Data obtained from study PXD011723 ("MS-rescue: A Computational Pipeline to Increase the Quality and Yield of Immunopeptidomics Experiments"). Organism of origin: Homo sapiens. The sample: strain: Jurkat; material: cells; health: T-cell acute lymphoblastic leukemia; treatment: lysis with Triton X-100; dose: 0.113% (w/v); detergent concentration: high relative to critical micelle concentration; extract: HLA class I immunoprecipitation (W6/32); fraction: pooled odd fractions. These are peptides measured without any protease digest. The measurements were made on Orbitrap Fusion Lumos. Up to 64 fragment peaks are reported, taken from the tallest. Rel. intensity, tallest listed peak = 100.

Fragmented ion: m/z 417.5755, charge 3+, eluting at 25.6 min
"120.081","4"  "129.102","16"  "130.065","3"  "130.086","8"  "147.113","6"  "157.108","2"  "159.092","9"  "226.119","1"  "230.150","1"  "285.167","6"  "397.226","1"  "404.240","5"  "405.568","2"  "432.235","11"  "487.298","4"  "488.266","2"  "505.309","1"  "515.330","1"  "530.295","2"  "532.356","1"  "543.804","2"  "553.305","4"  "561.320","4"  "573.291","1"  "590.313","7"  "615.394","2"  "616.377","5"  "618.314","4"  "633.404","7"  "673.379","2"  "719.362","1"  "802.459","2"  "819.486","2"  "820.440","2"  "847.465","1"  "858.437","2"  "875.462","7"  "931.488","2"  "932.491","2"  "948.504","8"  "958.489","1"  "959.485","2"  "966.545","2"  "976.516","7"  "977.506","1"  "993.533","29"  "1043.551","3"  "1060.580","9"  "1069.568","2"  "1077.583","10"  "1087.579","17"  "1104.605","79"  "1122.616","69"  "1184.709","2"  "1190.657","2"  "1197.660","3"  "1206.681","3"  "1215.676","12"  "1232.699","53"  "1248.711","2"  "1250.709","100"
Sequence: RQFWTRTKK - 99%
Calculated mass: 1249.7044 Da | Precursor mass error: +0.2 ppm | Intensity explained: 57% | Backbone bonds with an ion: 7 of 8 | Protein match: Large ribosomal subunit protein mL55 (MRPL55, Q7Z7F7) | Residues: 120-128 | Taxon: Homo sapiens | Neutral mass: 1249.705 Da
Fragment ions:
m/z 120.081: imm F
m/z 129.102: y(1)-18
m/z 130.086: y(1)-17
m/z 147.113: y(1)
m/z 159.092: imm W
m/z 285.167: b(2)
m/z 404.240: a(3)
m/z 432.235: b(3)
m/z 487.298: internal-TRTK
m/z 515.330: y(4)-17
m/z 532.356: y(4)
m/z 543.804: b(8)-18^2+
m/z 615.394: y(5)-18
m/z 616.377: y(5)-17
m/z 618.314: b(4)
m/z 633.404: y(5)
m/z 719.362: b(5)
m/z 802.459: y(6)-17
m/z 819.486: y(6)
m/z 847.465: a(6)
m/z 858.437: b(6)-17
m/z 875.462: b(6)
m/z 959.485: b(7)-17
m/z 966.545: y(7)
m/z 976.516: b(7)
m/z 1077.583: y(8)-17
m/z 1087.579: b(8)-17
m/z 1104.605: b(8)
m/z 1250.709: precursor